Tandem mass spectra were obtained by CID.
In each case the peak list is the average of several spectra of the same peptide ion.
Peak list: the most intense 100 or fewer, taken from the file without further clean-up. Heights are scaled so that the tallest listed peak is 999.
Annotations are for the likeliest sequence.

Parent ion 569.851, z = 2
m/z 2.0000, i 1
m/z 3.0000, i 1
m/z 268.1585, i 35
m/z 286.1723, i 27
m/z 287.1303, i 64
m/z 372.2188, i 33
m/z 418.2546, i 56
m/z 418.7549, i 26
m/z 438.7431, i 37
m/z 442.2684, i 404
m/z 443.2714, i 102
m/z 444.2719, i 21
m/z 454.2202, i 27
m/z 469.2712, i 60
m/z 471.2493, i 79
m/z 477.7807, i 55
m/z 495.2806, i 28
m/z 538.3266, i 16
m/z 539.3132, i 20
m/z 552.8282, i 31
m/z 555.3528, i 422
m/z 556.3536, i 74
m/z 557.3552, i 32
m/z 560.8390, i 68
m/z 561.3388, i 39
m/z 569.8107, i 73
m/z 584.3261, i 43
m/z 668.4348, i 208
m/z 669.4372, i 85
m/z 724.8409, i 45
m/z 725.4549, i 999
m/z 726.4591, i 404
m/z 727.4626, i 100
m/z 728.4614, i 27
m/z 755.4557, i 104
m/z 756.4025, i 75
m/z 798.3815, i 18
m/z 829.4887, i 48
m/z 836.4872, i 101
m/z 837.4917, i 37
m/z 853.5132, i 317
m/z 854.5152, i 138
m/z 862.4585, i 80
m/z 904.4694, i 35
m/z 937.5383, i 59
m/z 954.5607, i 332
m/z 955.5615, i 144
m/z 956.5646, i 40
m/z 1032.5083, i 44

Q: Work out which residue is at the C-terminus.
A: R, that is, arginine.

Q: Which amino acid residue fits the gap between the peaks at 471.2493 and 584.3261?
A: Subtraction gives 113.0768, which matches the residue mass of leucine or isoleucine (L/I) (113.0841).

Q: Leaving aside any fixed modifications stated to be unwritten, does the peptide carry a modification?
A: The answer is no.

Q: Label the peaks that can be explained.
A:
442.2684 → y4
555.3528 → y5
668.4348 → y6
725.4549 → y7
853.5132 → y8
954.5607 → y9
477.7807 → y9^2
286.1723 → b3
471.2493 → b5
584.3261 → b6
538.3266 → y5-NH3
836.4872 → y8-NH3
937.5383 → y9-NH3
469.2712 → y9-NH3^2
268.1585 → b3-H2O
454.2202 → b5-NH3
560.8390 → parent-H2O^2
287.1303 → internal-TQG
443.2714 → y4 M+1
444.2719 → y4 M+2
556.3536 → y5 M+1
557.3552 → y5 M+2
561.3388 → parent-H2O^2 M+1
669.4372 → y6 M+1
726.4591 → y7 M+1
727.4626 → y7 M+2
728.4614 → y7 M+3
837.4917 → y8-NH3 M+1
854.5152 → y8 M+1
955.5615 → y9 M+1
956.5646 → y9 M+2

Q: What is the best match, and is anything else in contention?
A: AITQGIIPAVR
Confidence: 99%
Other candidates: none close